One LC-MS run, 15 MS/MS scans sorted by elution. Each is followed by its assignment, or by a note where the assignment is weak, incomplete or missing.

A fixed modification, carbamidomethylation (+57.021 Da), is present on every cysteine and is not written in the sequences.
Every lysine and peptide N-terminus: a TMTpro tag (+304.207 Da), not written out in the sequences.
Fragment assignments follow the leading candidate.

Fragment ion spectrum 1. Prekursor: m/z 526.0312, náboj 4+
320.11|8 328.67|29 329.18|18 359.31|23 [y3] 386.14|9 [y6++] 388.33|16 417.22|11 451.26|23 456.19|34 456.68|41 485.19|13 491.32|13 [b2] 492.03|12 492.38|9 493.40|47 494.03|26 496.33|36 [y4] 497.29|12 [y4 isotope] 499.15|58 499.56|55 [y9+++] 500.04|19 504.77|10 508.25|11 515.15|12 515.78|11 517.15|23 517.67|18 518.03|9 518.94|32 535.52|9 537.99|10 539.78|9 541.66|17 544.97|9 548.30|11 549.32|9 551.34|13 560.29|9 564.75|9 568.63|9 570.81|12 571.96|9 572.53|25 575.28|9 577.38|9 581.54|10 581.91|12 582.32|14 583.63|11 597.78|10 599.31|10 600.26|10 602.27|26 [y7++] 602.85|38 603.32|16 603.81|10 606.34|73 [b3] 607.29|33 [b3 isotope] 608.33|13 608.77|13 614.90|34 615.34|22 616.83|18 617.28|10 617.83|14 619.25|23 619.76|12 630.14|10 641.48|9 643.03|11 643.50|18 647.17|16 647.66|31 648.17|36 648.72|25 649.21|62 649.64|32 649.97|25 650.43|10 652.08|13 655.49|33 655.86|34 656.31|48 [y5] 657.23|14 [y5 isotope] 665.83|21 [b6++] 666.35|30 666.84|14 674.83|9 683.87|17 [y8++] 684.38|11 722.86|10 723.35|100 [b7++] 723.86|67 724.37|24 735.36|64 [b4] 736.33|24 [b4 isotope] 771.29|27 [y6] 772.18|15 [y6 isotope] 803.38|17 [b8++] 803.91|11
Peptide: SVDEYKDCHLAR
Assignment confidence: 0.99
Other possibilities: none found
Calculated monoisotopic mass: 2100.0919 Da | Bonds covered: 8 of 11 | Order not shown by the fragments: S1-V2, L10-R12

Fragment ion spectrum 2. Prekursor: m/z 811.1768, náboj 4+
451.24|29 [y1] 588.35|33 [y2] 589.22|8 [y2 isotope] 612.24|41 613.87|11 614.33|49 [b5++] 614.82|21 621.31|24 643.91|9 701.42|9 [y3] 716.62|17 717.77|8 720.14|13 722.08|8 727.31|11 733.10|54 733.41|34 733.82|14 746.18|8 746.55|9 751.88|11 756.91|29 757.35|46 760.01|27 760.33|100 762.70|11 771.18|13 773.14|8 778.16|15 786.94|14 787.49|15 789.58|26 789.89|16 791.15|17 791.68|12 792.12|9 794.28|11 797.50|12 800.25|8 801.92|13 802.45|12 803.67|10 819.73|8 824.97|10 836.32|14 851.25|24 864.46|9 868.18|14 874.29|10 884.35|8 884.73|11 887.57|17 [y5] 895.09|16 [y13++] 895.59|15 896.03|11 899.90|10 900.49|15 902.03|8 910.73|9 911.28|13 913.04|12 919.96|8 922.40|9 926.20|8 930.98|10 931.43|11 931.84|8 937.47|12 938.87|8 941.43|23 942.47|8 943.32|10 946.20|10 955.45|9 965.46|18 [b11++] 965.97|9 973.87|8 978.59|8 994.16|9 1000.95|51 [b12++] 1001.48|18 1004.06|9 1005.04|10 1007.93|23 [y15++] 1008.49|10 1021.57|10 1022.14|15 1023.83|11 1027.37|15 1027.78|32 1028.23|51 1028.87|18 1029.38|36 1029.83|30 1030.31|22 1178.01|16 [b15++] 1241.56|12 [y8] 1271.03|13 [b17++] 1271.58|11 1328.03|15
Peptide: TTCQKPETTNCAPQEGELHK
Assignment confidence: 0.99
Other possibilities: none found
Calculated monoisotopic mass: 3240.6689 Da | Bonds covered: 8 of 19 | Order not shown by the fragments: T1-K5, P6-E7, T8-C11, P13-E15, G16-E17

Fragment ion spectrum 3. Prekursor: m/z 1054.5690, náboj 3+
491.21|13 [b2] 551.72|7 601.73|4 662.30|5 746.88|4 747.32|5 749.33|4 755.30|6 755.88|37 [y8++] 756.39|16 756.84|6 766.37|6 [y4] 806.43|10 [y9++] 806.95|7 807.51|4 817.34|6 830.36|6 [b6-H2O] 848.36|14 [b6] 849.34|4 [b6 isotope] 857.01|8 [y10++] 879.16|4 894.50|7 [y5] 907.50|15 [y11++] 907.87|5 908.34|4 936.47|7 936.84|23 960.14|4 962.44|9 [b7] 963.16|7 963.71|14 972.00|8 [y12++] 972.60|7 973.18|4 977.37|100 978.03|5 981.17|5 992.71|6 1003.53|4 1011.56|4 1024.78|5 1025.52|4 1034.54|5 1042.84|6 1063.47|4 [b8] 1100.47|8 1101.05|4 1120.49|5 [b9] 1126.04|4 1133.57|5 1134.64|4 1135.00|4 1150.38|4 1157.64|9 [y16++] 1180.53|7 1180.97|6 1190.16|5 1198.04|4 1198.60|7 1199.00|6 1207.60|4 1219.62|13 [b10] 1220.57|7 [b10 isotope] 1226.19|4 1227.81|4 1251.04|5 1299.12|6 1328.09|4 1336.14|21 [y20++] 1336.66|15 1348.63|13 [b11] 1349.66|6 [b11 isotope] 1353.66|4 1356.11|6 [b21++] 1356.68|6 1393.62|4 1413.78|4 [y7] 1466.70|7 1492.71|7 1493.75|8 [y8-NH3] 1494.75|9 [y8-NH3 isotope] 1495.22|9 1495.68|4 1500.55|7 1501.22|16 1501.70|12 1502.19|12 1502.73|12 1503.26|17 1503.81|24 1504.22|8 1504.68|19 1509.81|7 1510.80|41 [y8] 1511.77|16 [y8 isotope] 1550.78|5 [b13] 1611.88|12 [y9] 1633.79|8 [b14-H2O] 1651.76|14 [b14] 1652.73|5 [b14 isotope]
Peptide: ADGNSVNTGVETTTPSKQSNNK
Assignment confidence: 0.99
Other possibilities: none found
Calculated monoisotopic mass: 3160.6782 Da | Bonds covered: 14 of 21 | Order not shown by the fragments: A1-D2, G3-V6, S16-K17, S19-N21

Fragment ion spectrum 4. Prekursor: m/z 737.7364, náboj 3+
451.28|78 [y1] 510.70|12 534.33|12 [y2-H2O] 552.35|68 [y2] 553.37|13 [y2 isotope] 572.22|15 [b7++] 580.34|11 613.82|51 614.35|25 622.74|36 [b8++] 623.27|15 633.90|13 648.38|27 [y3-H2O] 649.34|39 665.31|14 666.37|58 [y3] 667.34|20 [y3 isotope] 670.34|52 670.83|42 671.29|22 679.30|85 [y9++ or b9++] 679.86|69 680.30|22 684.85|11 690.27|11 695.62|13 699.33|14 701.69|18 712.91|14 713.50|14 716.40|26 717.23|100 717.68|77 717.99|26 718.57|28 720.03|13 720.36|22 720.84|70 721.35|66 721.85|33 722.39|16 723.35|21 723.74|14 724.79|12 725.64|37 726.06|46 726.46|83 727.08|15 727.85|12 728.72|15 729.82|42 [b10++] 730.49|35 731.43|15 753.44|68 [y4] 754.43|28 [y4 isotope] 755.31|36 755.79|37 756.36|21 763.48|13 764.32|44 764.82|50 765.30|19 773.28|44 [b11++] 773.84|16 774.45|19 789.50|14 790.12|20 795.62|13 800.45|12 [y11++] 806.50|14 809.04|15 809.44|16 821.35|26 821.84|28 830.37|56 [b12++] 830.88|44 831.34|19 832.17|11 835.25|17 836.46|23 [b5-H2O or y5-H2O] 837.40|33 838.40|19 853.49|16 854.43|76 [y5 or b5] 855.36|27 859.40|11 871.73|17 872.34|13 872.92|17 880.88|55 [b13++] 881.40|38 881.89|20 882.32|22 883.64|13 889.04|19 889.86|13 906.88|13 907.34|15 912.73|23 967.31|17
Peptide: HGIIEECTLTSNTK
Assignment confidence: 0.99
Other possibilities: none found
Calculated monoisotopic mass: 2210.1862 Da | Bonds covered: 7 of 13 | Order not shown by the fragments: H1-I3, I4-C7, L9-T10

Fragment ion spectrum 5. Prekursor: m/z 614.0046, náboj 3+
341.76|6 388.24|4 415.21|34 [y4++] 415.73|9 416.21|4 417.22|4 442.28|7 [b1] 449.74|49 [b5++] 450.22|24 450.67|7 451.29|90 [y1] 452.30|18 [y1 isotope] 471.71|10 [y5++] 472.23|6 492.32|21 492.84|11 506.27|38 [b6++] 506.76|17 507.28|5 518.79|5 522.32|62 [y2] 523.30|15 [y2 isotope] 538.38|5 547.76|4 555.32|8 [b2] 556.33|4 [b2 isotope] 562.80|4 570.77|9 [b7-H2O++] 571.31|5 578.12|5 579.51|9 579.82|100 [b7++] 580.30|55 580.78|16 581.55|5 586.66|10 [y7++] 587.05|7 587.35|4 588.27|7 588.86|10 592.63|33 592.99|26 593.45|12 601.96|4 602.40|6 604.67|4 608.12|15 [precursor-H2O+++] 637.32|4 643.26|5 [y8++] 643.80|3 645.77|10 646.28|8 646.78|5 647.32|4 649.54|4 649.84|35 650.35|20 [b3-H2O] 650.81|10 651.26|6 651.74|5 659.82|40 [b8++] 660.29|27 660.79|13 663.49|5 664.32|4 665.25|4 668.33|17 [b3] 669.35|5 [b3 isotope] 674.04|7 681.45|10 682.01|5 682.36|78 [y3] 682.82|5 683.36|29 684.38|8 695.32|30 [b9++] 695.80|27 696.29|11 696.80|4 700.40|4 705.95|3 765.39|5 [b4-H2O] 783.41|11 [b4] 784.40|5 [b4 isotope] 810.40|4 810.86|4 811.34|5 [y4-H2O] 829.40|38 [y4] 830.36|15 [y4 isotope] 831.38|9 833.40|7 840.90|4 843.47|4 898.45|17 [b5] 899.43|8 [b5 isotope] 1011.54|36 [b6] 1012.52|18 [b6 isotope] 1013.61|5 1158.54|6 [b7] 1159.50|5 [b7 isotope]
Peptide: HILDDIM(+15.99)CAK
Assignment confidence: 0.99
Other possibilities: none found
Calculated monoisotopic mass: 1838.9880 Da | Bonds covered: 9 of 9 | Protein's organism: Macaca mulatta | Order not shown by the fragments: none

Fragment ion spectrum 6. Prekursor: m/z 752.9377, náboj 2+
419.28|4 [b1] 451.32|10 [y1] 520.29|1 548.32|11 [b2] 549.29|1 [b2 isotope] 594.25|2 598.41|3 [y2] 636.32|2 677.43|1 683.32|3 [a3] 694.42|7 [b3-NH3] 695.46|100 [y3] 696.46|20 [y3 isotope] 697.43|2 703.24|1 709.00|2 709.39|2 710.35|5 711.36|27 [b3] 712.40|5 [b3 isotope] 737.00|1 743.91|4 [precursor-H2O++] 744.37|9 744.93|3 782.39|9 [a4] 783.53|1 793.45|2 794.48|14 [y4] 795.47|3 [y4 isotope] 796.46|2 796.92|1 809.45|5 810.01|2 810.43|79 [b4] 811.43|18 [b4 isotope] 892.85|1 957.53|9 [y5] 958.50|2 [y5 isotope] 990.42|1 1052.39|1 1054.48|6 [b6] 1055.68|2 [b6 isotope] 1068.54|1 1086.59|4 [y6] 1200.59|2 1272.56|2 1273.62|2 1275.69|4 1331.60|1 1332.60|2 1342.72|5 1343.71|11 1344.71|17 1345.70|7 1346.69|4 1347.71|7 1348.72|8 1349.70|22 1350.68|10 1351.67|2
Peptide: NEYVPFK
Assignment confidence: 0.90
Other possibilities: none found
Calculated monoisotopic mass: 1503.8583 Da | Bonds covered: 6 of 6 | Order not shown by the fragments: none

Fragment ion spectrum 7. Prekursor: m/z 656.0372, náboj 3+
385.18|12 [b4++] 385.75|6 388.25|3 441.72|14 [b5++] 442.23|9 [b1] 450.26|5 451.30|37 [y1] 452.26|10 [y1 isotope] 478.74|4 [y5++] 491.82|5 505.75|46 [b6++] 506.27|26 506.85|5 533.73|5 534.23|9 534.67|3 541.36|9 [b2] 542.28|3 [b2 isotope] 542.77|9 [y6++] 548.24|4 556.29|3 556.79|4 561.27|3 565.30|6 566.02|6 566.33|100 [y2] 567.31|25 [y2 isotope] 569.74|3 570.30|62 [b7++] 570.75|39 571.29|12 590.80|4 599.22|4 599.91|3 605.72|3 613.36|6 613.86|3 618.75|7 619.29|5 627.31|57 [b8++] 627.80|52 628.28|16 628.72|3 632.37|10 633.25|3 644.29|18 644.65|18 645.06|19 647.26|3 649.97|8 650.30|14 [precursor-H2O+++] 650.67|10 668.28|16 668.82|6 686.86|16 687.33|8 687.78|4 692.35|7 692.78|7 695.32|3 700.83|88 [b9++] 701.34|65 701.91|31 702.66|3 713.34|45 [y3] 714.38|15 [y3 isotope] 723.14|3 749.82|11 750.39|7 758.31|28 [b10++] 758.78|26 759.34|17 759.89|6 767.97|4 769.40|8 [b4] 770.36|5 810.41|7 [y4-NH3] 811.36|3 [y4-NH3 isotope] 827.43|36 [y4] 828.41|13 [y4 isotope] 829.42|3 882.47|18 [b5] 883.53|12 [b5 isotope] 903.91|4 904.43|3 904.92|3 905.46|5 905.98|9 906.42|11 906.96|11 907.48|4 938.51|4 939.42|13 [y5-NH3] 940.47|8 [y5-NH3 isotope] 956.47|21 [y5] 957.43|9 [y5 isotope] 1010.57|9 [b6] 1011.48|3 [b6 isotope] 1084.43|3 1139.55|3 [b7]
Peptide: HVLDLQENFDK
Assignment confidence: 0.99
Other possibilities: none found
Calculated monoisotopic mass: 1965.0817 Da | Bonds covered: 9 of 10 | Protein's organism: Macaca mulatta | Order not shown by the fragments: L3-D4

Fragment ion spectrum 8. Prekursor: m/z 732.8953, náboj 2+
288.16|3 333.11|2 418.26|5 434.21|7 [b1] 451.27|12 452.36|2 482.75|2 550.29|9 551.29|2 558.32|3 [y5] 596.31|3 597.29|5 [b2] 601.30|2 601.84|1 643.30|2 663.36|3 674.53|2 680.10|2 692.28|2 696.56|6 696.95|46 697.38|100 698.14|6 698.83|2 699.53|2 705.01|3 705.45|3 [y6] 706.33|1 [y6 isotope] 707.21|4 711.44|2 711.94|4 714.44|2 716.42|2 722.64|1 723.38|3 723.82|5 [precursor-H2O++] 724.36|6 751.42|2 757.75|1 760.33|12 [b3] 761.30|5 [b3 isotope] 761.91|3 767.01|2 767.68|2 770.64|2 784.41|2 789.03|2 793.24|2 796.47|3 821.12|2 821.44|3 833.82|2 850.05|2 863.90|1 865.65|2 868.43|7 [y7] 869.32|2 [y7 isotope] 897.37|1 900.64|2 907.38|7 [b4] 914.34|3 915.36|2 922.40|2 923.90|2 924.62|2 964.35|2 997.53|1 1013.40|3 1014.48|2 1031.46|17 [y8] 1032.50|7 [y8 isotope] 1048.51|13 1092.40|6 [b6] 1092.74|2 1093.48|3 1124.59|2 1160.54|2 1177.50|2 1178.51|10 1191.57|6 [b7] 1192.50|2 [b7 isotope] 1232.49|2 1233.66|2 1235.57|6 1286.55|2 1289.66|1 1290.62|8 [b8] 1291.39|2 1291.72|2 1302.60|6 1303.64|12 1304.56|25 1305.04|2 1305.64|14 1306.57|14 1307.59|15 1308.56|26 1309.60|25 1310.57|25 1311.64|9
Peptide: EYYFGQVVR
Assignment confidence: 0.90
Other possibilities: none found
Calculated monoisotopic mass: 1463.7734 Da | Bonds covered: 7 of 8 | Order not shown by the fragments: G5-Q6

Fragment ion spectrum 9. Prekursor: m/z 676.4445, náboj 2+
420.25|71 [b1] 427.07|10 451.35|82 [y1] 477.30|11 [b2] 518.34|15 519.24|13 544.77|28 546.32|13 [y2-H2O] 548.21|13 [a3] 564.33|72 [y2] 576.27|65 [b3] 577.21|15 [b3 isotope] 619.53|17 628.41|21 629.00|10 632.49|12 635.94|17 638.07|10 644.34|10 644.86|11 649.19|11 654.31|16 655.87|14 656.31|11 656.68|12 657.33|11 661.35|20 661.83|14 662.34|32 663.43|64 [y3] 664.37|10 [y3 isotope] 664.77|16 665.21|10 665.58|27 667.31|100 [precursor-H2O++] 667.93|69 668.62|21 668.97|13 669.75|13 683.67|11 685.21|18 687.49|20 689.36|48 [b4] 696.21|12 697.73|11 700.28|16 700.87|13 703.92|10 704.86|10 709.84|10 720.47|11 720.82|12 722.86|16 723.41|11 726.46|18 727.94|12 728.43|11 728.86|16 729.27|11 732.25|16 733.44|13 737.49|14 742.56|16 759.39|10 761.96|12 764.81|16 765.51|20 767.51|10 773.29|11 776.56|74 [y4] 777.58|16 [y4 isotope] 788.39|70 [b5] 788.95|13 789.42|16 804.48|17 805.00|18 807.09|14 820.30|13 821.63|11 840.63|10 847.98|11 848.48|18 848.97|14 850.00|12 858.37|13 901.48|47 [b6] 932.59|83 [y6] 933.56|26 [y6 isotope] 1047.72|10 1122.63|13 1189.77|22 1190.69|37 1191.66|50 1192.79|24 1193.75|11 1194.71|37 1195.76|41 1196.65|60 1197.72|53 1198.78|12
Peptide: DGVIVLK
Assignment confidence: 0.99
Other possibilities: none found
Calculated monoisotopic mass: 1350.8732 Da | Bonds covered: 6 of 6 | Order not shown by the fragments: none

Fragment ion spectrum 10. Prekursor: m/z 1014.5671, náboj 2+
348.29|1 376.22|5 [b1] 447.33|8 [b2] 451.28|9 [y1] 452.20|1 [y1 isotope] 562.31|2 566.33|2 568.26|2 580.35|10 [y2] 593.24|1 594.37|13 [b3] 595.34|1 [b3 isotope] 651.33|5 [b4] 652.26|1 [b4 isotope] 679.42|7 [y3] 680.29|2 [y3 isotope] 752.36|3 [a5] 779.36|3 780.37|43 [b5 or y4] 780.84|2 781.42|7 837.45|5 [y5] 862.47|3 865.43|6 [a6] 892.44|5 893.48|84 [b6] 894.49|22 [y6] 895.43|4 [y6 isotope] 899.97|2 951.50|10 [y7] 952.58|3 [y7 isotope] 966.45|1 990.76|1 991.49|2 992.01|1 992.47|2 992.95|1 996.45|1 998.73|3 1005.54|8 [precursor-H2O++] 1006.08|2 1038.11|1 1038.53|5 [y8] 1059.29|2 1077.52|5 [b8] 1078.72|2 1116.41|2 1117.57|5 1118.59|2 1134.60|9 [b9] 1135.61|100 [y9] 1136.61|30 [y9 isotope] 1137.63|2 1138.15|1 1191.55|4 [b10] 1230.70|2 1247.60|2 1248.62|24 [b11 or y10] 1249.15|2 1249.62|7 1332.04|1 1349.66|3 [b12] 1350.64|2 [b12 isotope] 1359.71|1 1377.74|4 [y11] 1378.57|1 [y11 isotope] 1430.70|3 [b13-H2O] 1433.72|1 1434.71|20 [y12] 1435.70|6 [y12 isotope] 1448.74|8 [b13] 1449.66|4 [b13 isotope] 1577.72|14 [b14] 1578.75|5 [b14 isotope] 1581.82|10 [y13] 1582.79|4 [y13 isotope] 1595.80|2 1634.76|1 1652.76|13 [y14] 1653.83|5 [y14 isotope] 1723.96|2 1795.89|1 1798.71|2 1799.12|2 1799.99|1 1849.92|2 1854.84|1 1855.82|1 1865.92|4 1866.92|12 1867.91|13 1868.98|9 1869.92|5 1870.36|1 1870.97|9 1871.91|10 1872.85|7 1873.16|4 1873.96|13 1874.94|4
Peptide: AAFGELPSGGGTVEK
Assignment confidence: 0.99
Other possibilities: none found
Calculated monoisotopic mass: 2027.1185 Da | Bonds covered: 12 of 14 | Protein's organism: Macaca mulatta | Order not shown by the fragments: E5-L6, G11-T12

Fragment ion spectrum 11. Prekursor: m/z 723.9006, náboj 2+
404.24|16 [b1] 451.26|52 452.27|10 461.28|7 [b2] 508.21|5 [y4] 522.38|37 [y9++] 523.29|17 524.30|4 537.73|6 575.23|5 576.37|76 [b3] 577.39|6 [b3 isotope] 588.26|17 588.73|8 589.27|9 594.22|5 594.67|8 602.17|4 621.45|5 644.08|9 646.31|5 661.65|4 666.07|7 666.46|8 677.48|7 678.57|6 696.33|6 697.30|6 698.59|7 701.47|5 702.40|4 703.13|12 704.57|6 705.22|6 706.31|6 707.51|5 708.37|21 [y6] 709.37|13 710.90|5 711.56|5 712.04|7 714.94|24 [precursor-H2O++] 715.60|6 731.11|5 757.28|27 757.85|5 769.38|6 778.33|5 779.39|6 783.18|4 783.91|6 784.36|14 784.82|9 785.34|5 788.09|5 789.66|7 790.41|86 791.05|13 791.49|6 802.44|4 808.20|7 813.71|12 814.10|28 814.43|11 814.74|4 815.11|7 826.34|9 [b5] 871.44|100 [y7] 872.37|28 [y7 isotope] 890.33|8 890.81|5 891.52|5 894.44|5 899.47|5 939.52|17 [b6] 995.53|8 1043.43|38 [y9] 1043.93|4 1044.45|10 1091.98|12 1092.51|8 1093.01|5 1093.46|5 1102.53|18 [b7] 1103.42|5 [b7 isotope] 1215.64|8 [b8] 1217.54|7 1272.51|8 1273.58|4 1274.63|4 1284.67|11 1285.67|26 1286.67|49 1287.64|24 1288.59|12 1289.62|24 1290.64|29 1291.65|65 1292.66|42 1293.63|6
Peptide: VGDYSLYIGR
Assignment confidence: 0.99
Other possibilities: none found
Calculated monoisotopic mass: 1445.7839 Da | Bonds covered: 8 of 9 | Protein's organism: Macaca mulatta | Order not shown by the fragments: G9-R10

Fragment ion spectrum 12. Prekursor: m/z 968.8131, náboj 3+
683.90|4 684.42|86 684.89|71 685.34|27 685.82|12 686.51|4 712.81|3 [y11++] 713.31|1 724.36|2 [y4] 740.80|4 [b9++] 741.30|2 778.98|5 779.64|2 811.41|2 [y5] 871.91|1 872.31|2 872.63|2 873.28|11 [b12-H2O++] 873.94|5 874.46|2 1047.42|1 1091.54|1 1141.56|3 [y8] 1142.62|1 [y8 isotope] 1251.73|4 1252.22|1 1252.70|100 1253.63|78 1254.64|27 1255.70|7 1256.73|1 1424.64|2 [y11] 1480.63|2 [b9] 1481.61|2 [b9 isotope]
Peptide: TCHFCLLEDPSVGCISGSEK
Assignment confidence: 0.60
Other possibilities: none found

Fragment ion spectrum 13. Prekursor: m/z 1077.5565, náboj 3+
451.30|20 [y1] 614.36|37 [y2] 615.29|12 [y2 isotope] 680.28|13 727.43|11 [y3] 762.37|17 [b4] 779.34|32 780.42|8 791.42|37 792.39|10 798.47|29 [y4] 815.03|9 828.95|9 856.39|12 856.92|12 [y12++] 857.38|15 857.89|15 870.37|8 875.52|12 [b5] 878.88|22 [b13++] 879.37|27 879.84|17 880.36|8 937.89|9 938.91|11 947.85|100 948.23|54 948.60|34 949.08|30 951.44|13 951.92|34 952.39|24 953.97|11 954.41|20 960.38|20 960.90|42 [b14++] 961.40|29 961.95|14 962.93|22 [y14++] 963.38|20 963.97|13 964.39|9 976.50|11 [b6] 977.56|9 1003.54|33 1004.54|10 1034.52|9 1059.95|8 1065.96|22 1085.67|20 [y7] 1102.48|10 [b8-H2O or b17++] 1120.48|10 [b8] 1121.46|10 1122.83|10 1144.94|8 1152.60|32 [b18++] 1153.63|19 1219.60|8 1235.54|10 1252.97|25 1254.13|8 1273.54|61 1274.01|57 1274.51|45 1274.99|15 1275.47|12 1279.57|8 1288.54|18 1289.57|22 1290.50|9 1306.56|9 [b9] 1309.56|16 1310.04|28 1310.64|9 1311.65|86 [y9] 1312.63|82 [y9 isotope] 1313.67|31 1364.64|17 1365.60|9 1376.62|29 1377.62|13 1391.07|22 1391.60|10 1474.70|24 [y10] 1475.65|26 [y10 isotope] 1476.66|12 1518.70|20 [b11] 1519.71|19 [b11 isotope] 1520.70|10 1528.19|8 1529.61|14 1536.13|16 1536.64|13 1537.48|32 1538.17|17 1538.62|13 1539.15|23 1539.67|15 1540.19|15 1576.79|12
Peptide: NTEILTGSWPDHTYPEGTEAIYK
Assignment confidence: 0.99
Other possibilities: none found
Calculated monoisotopic mass: 3229.6429 Da | Bonds covered: 14 of 22 | Order not shown by the fragments: N1-I4, G7-S8, P10-D11, H12-T13, P15-E16, G17-T18

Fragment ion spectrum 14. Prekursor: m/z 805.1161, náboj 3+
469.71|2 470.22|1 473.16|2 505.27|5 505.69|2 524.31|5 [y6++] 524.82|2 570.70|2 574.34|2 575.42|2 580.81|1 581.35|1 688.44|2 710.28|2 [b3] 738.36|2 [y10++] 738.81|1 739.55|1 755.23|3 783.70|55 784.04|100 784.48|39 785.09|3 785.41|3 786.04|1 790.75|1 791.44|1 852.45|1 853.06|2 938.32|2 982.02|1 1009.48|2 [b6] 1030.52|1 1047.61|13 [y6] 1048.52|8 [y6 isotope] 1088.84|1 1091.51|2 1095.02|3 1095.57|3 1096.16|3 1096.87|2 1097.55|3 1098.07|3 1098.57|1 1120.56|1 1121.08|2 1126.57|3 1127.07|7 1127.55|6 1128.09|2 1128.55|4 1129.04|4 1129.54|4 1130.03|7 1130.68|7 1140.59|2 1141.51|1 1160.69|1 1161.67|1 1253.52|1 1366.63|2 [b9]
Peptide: M(+15.99)EEVEAMLLPETLKR
Assignment confidence: 0.90
Other possibilities: none found
Calculated monoisotopic mass: 2412.3253 Da | Bonds covered: 4 of 14 | Order not shown by the fragments: M1-E3, V4-E5, M7-L9, P10-R15

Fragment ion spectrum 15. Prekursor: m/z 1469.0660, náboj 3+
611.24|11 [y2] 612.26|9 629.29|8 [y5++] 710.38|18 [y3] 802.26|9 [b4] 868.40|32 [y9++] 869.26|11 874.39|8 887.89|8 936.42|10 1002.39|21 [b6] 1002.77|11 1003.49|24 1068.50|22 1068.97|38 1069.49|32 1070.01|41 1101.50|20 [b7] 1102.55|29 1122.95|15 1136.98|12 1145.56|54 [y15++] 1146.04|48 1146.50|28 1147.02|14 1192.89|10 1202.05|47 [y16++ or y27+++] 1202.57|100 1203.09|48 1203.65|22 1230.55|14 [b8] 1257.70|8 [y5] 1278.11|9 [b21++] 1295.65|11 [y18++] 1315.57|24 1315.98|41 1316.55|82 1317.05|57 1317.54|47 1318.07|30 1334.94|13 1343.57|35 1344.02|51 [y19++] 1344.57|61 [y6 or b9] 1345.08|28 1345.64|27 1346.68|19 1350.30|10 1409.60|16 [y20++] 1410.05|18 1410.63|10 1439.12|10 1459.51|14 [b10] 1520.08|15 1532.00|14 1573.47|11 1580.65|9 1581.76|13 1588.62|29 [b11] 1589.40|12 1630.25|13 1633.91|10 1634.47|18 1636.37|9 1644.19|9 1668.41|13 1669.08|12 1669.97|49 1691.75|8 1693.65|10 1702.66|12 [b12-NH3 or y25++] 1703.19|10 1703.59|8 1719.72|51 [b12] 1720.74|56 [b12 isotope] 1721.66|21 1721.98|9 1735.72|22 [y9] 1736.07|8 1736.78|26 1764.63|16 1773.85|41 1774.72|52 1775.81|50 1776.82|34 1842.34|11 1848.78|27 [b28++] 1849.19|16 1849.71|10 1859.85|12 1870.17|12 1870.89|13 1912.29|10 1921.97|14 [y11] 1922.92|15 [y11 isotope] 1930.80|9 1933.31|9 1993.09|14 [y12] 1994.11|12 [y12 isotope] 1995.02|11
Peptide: SHCLAEVENDEMPADLPSLAADYVESKDVCK
Assignment confidence: 0.99
Other possibilities: none found
Calculated monoisotopic mass: 4404.1745 Da | Bonds covered: 16 of 30 | Order not shown by the fragments: S1-L4, A5-E6, N9-D10, A14-L16, P17-L19, Y23-S26, K27-D28, C30-K31

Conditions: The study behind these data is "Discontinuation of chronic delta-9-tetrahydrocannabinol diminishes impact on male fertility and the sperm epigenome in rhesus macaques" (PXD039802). The sample derives from Macaca mulatta. Seminal fluid proteins digested on S-Trap micro with trypsin, labelled with TMTpro 18-plex in two plexes with pooled references; 2D reversed-phase fractionation (20 fractions), 140-min LC, Orbitrap Fusion SPS-MS3. The sample: run type: fraction series; material: seminal fluid; mixed conditions: pre-THC, moderate THC, heavy THC and post-discontinuation samples plus pooled reference. Protease for the digest: trypsin. MS/MS acquired on Orbitrap Fusion. Fragment tolerance: 0.5 m/z.